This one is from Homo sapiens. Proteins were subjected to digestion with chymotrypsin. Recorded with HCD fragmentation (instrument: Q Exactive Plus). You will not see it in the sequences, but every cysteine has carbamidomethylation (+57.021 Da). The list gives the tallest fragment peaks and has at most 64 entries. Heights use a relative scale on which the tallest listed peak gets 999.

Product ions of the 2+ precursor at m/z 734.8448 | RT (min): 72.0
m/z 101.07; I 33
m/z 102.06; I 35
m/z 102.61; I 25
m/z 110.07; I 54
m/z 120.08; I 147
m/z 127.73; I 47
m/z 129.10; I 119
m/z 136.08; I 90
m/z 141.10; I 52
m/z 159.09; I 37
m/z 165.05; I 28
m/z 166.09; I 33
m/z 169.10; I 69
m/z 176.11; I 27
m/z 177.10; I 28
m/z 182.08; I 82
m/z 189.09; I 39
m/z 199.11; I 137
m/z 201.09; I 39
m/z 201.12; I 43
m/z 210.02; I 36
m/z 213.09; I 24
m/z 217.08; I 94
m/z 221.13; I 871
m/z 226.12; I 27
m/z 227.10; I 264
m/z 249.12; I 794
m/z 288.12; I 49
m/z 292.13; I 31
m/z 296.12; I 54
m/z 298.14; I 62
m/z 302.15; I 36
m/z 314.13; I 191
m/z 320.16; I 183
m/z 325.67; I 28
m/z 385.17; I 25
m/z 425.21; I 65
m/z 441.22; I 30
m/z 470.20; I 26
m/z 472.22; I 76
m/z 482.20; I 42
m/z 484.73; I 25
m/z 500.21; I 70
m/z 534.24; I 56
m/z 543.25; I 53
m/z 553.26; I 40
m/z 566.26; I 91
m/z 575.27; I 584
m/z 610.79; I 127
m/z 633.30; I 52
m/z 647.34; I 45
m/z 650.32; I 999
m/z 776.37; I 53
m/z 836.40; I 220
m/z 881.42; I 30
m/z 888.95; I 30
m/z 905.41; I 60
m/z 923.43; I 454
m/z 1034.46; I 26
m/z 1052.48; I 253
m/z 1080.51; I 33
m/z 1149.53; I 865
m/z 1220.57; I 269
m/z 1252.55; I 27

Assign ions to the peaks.
ion	m/z
y5+	650.32
a2+	221.13
y9+	1149.53
b2+	249.12
y9++	575.27
y7+	923.43
y10+	1220.57
PE internal	227.10
y8+	1052.48
y6+	836.40
PES internal	314.13
b3+	320.16
imm F	120.08
PE-CO internal	199.11
y10++	610.79
ES internal	217.08
y9-H2O++	566.26
imm Y	136.08
y1+	182.08
PESW internal	500.21
AP internal	169.10
y3+	425.21
APE internal	298.14
PES-H2O internal	296.12
AP-CO internal	141.10
ES-CO internal	189.09
imm W	159.09
b3-H2O+	302.15
imm E	102.06
imm Q	101.07
PQ internal	226.12
y8-H2O+	1034.46
APES internal	385.17

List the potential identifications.
TFAPESWPQRSY, 99%

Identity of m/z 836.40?
It is y6+ at m/z 836.40: the last 6 residues (WPQRSY), charge 1+.

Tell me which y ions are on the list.
y1, y3, y5, y6, y7, y8, y9 and y10.